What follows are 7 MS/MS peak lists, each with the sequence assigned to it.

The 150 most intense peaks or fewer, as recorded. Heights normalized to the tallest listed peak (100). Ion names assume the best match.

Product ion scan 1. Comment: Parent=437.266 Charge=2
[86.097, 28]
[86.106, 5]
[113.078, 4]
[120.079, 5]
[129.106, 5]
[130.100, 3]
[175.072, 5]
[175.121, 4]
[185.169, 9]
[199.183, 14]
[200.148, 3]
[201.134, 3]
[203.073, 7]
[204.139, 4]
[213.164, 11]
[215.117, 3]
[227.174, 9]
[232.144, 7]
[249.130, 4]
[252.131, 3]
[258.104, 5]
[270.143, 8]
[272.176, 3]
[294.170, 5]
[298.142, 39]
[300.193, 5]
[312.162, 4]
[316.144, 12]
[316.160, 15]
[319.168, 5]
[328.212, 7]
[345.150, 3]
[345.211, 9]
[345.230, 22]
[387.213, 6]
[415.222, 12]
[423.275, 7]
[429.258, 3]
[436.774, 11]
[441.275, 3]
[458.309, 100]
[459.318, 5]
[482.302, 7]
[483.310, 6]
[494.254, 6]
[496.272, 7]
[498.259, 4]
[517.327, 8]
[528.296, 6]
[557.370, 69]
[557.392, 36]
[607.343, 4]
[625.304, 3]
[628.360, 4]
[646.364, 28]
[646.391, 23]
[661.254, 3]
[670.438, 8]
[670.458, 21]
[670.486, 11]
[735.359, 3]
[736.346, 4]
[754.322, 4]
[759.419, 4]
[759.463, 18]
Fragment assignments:
y1 175.12
y2 232.14
y3 345.23
y4 458.31
y5 557.37
y6 670.46
b4 415.22
b5 528.30
y2-NH3 215.12
y4-NH3 441.28
b3-H2O 298.14
a2 175.07
LL-CO internal 199.18
LL internal 227.17
SLV internal 300.19
imm(L/I) 86.10
Potential peptides:
1. DSLVLLGR at M+1 (high, 90%)
Matched intensity: 49%

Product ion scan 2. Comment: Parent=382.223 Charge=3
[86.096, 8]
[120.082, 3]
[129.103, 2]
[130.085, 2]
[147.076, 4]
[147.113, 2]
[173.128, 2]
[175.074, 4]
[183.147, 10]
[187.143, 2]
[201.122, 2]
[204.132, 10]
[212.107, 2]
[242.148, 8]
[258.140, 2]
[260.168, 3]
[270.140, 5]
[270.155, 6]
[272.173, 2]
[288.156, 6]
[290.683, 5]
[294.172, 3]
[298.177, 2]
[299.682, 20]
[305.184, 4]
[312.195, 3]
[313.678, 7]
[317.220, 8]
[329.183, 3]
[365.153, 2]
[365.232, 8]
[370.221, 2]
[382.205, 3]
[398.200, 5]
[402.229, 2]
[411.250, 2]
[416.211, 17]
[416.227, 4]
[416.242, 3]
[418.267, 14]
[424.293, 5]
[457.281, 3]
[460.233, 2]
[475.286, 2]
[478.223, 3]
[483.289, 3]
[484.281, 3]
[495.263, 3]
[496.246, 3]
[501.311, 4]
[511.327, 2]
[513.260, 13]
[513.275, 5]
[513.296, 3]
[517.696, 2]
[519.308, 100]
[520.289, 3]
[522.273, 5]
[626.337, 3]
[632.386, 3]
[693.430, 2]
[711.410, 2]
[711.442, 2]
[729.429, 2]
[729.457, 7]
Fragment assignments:
y1 147.11
y2 204.13
y3 317.22
y4 418.27
y5 519.31
y6 632.39
y7 729.46
y7^2+ 365.23
b2 175.07
b3 288.16
b4 416.21
b5 513.26
y1-H2O 129.10
y1-NH3 130.09
y4-NH3^2+ 201.12
y5-H2O 501.31
y7-H2O 711.44
b3-H2O 270.14
b4-H2O 398.20
b5-H2O 495.26
b5-NH3 496.25
a2 147.08
LQ internal 242.15
SLQ internal 329.18
imm(L/I) 86.10
Potential peptides:
1. SSLQPITTLGK (very high, 99%)
Matched intensity: 63%; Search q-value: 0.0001

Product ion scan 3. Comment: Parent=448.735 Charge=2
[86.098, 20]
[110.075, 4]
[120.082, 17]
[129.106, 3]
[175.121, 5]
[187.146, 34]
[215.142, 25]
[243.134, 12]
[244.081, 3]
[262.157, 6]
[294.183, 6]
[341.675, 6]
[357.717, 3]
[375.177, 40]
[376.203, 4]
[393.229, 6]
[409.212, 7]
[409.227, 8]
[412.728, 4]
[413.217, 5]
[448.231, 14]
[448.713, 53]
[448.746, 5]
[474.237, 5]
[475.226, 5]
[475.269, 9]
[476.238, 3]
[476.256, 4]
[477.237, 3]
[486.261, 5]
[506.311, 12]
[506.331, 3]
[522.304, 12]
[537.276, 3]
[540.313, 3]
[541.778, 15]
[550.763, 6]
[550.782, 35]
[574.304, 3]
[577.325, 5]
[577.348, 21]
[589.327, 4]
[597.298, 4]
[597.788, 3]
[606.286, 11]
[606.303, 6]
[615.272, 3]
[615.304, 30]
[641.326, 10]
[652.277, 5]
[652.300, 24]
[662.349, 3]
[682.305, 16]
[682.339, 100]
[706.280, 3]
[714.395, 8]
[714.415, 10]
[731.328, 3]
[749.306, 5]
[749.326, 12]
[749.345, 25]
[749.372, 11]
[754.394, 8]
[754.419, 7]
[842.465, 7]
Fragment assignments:
y1 175.12
y3 409.23
y4 522.30
y5 682.34
y5^2+ 341.68
b2 215.14
b3 375.18
a2 187.15
imm(L/I) 86.10
Potential peptides:
1. TIC(cam)IAYR (high, 85%)
Matched intensity: 33%

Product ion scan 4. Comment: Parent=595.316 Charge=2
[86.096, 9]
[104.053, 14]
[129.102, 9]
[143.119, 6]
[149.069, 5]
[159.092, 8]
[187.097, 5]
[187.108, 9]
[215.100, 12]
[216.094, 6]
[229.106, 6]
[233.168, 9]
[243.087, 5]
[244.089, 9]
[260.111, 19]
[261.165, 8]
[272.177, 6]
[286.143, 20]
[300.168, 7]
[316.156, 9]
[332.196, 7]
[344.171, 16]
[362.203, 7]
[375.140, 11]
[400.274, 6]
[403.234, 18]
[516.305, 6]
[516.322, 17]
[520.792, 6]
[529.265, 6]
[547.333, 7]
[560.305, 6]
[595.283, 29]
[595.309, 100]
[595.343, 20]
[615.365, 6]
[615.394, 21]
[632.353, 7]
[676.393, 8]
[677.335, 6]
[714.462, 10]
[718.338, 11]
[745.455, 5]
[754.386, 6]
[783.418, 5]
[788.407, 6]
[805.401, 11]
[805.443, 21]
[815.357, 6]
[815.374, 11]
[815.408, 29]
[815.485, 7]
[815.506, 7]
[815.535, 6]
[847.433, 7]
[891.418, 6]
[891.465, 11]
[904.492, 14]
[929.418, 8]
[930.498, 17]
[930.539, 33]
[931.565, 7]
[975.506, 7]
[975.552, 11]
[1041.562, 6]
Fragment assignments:
y3 332.20
y4 403.23
y5 516.32
y6 615.39
y7 714.46
y8 815.51
y9 930.54
b2 260.11
b3 375.14
y2-NH3 187.11
y10-NH3 1041.56
y10-H2O^2+ 520.79
b2-NH3 243.09
DTV internal 316.16
imm(L/I) 86.10
imm(M) 104.05
Potential peptides:
1. MQDTVVLAQGK (very high, 99%)
Matched intensity: 27%; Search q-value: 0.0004

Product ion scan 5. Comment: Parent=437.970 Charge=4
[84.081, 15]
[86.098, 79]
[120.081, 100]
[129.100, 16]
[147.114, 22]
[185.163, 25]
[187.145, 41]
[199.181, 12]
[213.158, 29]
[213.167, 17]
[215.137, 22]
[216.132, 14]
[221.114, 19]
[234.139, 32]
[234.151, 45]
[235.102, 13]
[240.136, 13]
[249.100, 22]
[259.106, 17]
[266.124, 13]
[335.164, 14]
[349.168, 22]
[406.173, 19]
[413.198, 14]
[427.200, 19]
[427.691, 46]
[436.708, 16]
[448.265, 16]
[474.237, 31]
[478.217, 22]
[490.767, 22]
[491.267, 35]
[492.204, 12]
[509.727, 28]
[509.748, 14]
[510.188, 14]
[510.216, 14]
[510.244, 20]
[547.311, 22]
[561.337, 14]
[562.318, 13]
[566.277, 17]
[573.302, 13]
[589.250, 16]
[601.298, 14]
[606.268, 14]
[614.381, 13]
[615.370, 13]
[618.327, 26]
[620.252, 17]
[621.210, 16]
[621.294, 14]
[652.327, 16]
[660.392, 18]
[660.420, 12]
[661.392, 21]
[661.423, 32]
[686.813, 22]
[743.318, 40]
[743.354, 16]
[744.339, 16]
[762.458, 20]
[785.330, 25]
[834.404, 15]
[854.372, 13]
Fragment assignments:
y1 147.11
y2 234.14
y3 349.17
y4 478.22
y5 606.27
y6 743.32
y8^2+ 509.73
y9^2+ 566.28
b2 213.16
b6 618.33
y1-H2O 129.10
y2-H2O 216.13
y5-NH3 589.25
y7-NH3 854.37
y7-H2O^2+ 427.20
y7-NH3^2+ 427.69
y12-NH3^2+ 686.81
b6-NH3 601.30
a2 185.16
QH internal 266.12
HQED internal 510.19
imm(K-NH3) 84.08
imm(L/I) 86.10
imm(F) 120.08
Potential peptides:
1. IVFSGNLFQHQEDSK (very high, 99%)
Matched intensity: 46%; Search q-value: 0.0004

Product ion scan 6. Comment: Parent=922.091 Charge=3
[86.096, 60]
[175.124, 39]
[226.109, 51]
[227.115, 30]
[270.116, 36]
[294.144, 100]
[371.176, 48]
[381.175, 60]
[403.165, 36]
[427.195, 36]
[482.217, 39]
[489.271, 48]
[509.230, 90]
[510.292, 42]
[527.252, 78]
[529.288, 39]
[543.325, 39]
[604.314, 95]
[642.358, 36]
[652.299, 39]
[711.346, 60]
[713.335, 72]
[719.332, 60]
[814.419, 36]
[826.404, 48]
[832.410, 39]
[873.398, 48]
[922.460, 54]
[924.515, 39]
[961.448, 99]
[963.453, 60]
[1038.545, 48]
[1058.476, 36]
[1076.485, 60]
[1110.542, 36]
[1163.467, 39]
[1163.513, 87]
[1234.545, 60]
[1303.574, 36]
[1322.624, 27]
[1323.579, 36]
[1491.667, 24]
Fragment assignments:
y4 489.27
y5 604.31
y6 719.33
y7 832.41
y8 961.45
y9 1076.49
y10 1163.51
y11 1234.55
b5 527.25
b6 713.34
b7 826.40
y7-H2O 814.42
y9-H2O 1058.48
y12-H2O 1303.57
y12-H2O^2+ 652.30
y14-H2O 1491.67
b3-H2O 294.14
b4-H2O 381.18
b5-H2O 509.23
imm(L/I) 86.10
Potential peptides:
1. (pyro)-QTVSQWLQTLSGMSASDELDDSQVR (high, 90%)
Matched intensity: 57%; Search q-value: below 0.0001

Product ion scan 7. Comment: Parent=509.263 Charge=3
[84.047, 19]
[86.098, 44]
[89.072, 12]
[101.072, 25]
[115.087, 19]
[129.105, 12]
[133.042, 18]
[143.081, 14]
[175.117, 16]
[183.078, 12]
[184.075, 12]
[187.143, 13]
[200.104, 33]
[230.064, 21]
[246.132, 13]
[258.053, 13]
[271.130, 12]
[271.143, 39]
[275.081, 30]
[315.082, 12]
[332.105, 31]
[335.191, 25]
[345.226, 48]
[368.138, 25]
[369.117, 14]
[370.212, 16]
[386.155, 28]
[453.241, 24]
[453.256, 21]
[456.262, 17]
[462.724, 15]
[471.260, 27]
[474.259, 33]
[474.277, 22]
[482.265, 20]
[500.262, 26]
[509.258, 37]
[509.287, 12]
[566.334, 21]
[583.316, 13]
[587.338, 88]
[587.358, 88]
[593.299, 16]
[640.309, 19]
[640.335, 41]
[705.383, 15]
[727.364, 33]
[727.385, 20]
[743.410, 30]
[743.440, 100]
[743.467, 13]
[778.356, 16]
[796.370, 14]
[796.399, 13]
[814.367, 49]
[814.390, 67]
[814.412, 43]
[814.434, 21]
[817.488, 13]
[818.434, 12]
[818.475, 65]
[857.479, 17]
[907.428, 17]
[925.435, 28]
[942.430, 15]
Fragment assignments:
y3 335.19
y4 482.27
y5 583.32
y6 640.34
y7 727.36
y8 814.39
b2 143.08
b3 271.14
b4 370.21
b5 471.26
y8-H2O 796.40
y9-NH3 925.44
y9-H2O^2+ 462.72
b5-H2O 453.24
b6-H2O 566.33
a2 115.09
imm(L/I) 86.10
imm(Q) 101.07
Potential peptides:
1. AAQVTIQSSGTFSTK (very high, 99%)
Matched intensity: 28%; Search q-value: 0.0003

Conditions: Species of origin: Homo sapiens. Protease used: trypsin. Spectrometer: TripleTOF 5600.